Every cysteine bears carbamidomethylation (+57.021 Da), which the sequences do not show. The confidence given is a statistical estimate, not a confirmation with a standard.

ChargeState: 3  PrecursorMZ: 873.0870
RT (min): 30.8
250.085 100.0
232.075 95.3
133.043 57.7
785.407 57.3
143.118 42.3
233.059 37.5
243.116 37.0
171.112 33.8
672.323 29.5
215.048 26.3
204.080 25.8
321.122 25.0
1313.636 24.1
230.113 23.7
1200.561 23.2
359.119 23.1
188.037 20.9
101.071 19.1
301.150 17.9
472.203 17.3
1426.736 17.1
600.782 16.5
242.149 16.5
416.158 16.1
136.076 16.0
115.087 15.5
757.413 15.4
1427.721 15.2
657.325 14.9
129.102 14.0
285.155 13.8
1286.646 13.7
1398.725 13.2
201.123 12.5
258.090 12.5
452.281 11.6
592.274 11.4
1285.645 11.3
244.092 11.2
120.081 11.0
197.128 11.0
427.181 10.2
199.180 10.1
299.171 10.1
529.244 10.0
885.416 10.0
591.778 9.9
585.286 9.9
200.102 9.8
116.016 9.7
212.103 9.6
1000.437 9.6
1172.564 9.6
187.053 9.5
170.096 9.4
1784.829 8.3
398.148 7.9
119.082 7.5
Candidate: AVNACRIPCSALLQDDITQAVACA (very likely)
Elemental formula: C107H181N33O37S3
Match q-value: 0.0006
Protein match: lysozyme (LYZ, F7CU94)
Taxon: Equus caballus
Neutral mass: 2616.239 Da
Termini: one end was not made by the enzyme
Ions assigned: y2 = 250.085 | y2-18 = 232.075 | imm. C(cam) = 133.043 | b7 = 785.407 | a2 = 143.118 | b2 = 171.112 | b6 = 672.323 | y3 = 321.122 | b12 = 1313.636 | b11 = 1200.561 | int QDD = 359.119 | imm. Q = 101.071 | int TQA = 301.150 | int LQDD = 472.203 | b13 = 1426.736 | b11^2 = 600.782 | int AVA = 242.149 | int PCSA = 416.158 | a7 = 757.413 | b12^2 = 657.325 | b3 = 285.155 | a12 isotope = 1286.646 | a13 = 1398.725 | b11-17^2 = 592.274 | a12 = 1285.645 | int QAV = 299.171 | int PCSAL = 529.244 | b11-18^2 = 591.778 | a11 = 1172.564 | b16 = 1784.829

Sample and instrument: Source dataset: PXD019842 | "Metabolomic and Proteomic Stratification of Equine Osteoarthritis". The analysed material came from Equus caballus. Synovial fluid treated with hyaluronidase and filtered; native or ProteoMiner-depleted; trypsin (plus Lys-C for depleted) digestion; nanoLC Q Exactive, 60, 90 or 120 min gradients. Conditions of this sample: material: synovial fluid; extract: ProteoMiner depleted. The sample was digested using trypsin. Instrument for these spectra: Q Exactive.